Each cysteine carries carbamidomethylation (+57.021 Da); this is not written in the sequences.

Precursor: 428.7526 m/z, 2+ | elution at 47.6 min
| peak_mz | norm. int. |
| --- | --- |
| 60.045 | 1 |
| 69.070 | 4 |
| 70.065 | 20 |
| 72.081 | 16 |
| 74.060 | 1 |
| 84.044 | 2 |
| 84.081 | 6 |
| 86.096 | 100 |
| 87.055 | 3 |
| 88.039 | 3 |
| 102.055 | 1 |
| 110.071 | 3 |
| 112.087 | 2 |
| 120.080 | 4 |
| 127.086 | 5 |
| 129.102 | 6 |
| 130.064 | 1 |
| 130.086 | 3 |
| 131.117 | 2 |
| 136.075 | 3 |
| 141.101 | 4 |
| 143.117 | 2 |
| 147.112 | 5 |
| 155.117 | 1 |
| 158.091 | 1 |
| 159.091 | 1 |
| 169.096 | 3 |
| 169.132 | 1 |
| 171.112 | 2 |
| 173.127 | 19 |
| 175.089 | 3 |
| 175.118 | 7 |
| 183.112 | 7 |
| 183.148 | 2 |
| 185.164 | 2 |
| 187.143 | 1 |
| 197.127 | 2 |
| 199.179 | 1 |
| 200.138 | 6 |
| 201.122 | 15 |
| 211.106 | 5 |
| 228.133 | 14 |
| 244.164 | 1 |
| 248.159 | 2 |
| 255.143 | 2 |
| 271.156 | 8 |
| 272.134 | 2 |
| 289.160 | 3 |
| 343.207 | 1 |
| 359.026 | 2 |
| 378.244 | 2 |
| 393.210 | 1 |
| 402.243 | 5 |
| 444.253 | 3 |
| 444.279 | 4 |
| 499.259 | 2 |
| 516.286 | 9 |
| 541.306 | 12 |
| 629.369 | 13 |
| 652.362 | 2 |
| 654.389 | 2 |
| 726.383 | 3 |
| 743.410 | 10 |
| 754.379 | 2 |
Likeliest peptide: INLNLNR, probability 0.99
Mass error: -2.3 ppm; Bonds covered: 6 of 6; Precursor neutral mass: 855.491 Da
What each peak is:
m/z 86.096: immonium L/I
m/z 87.055: immonium N
m/z 112.087: immonium R-NH3
m/z 158.091: y1-NH3
m/z 175.118: y1
m/z 200.138: a2
m/z 211.106: b2-NH3
m/z 228.133: b2
m/z 272.134: y2-NH3
m/z 289.160: y2
m/z 402.243: y3
m/z 499.259: y4-NH3
m/z 516.286: y4
m/z 629.369: y5
m/z 726.383: y6-NH3
m/z 743.410: y6
Probably co-isolated: SILPTAPR [z=2] - b2 201.122, y3 343.207, y4 444.253, y5 541.306, y6 654.389

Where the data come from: This one is from Sparus aurata. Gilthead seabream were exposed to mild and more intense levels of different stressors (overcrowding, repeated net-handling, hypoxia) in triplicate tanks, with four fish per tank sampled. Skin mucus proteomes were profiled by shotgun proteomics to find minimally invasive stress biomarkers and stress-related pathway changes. Sample conditions: material: skin mucus; treatment: hypoxia. The protein sample was treated with trypsin for digestion. Instrument of acquisition: Q Exactive.